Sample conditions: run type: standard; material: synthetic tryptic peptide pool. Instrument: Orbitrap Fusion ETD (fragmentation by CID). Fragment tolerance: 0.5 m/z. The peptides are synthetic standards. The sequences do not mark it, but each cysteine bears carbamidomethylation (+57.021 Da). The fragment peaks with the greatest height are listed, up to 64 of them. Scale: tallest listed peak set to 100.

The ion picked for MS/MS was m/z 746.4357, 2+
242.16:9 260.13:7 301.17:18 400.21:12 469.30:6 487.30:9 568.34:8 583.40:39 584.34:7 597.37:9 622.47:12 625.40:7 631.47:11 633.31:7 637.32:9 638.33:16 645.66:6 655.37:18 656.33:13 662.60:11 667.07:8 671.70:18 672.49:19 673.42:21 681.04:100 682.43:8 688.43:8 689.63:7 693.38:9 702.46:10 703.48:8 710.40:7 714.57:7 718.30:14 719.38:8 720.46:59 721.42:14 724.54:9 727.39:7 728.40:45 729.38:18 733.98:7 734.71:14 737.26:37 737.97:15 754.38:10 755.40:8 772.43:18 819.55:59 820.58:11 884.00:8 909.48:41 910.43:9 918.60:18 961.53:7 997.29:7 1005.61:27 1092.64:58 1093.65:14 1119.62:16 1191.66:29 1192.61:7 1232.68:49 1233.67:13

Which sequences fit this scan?
* SNVVSSVVHPLLQL: 0.90

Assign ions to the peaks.
681.04  b13(2+)
819.55  y7
720.46  y6
1092.64  y10
1232.68  b12
909.48  b9
583.40  y5
737.26  precursor-H2O(2+)
1191.66  y11
1005.61  y9
673.42  b7
301.17  b3
918.60  y8
655.37  b7-H2O
772.43  b8
1119.62  b11
1093.65  y10 13C
721.42  y6 13C
1233.67  b12 13C
400.21  b4
820.58  y7 13C
754.38  b8-H2O
702.46  y6-H2O
487.30  b5
910.43  b9 13C
242.16  y2-H2O
260.13  y2
1192.61  y11 13C
584.34  y5 13C

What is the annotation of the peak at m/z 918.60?
Assignment for m/z 918.60: y8, i.e. the last 8 residues (VVHPLLQL), charge 1+.

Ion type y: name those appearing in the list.
y2, y5, y6, y7, y8, y9, y10 and y11.

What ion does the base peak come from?
Ion b13(2+) is the peak at m/z 681.04: the first 13 residues (SNVVSSVVHPLLQ), charge 2+.